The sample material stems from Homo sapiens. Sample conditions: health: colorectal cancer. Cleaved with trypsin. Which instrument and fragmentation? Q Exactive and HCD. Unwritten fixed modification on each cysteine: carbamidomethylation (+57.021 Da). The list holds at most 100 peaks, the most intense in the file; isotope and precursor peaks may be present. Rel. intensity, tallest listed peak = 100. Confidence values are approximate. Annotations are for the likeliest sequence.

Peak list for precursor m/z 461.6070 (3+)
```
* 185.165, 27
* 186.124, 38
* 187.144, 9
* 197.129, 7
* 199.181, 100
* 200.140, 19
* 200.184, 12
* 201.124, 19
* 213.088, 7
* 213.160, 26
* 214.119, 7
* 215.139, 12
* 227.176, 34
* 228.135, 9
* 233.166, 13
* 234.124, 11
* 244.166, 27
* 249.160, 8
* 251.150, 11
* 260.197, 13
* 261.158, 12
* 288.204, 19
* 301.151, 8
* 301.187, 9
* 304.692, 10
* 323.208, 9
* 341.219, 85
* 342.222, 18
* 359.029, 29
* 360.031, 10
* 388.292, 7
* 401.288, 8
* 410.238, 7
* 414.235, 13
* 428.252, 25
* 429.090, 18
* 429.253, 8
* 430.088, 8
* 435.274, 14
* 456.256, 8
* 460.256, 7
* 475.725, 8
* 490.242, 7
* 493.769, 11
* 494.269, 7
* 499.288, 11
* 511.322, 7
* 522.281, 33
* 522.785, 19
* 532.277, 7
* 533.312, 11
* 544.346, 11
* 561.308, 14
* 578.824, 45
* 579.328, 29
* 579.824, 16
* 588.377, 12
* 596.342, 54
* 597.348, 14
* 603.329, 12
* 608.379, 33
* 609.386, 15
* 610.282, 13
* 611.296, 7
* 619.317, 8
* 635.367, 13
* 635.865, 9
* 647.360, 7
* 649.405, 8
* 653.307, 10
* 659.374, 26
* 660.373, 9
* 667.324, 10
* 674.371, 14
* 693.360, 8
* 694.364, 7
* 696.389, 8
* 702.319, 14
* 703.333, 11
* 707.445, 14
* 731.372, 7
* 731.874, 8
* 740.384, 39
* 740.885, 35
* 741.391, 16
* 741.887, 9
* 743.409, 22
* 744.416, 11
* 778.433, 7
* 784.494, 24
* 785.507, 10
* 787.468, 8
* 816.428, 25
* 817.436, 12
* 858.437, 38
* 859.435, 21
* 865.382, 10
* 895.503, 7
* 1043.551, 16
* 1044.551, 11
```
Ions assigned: 244.166 = y2 | 341.219 = y3 | 428.252 = y4 | 499.288 = y5 | 596.342 = y6 | 743.409 = y7 | 858.437 = y8 | 493.769 = y9++ | 1043.551 = y10 | 522.281 = y10++ | 578.824 = y11++ | 635.367 = y12++ | 227.176 = b2 | 787.468 = b7 | 323.208 = y3-H2O | 410.238 = y4-H2O | 199.181 = a2 | 301.151 = internal GKD | 414.235 = internal LGKD | 200.184 = a2 isotope | 342.222 = y3 isotope | 429.253 = y4 isotope | 494.269 = y9++ isotope | 522.785 = y10++ isotope | 579.328 = y11++ isotope | 597.348 = y6 isotope | 635.865 = y12++ isotope | 744.416 = y7 isotope | 859.435 = y8 isotope | 1044.551 = y10 isotope
Peptide call: LLLGKDFPASPPK
Conf.: 0.99
Modified residues: none
Precursor error: +1.6 ppm
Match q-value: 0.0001
Source protein: Ubiquitin-conjugating enzyme E2 S (UBE2S, Q16763)
Protein's organism: Homo sapiens
Observed mass: 1381.799 Da
Residues whose order the peaks leave open: P12-K13